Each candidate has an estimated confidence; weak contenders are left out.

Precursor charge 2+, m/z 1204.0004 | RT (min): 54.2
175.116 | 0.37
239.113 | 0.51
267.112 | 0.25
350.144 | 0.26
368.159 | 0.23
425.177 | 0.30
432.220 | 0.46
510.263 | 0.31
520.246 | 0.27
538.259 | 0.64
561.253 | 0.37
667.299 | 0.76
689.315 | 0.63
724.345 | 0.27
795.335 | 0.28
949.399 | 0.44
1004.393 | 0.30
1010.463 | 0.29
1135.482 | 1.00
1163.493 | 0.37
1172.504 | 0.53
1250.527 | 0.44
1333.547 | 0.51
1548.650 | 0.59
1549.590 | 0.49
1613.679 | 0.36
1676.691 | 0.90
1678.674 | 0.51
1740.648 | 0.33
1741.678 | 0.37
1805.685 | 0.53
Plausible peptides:
1. IGETHEGASQM[Oxidation]DWMEQEQER 99%
Modified residues: oxidation on M11
Calculated monoisotopic mass: 2405.9852 Da
Matched intensity: 61%
Backbone bonds with an ion: 11 of 19
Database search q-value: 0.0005
Source protein: Elongation factor G (fusA, Q04MH7)
Taxon: Streptococcus pneumoniae
Residues whose order the peaks leave open: I1-H5, G7-Q10, Q18-E19
Matched peaks: y8 1135.482, y14-CH4SO 1676.691, b6 667.299, b5 538.259, y5 689.315, int(TH) 239.113, y10-CH4SO 1333.547, y3 432.220, y9 1250.527, y7 949.399, y4 561.253, y1 175.116, a5 510.263, int(GETH) 425.177, b10 1010.463, b14(2+) 795.335, b5-H2O 520.246

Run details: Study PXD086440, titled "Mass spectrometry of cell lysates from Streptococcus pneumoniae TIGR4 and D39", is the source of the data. Organisms in this study: Streptococcus pneumoniae TIGR4 and Streptococcus pneumoniae D39. Proteins were cut into peptides with trypsin. Instrument = Q Exactive HF.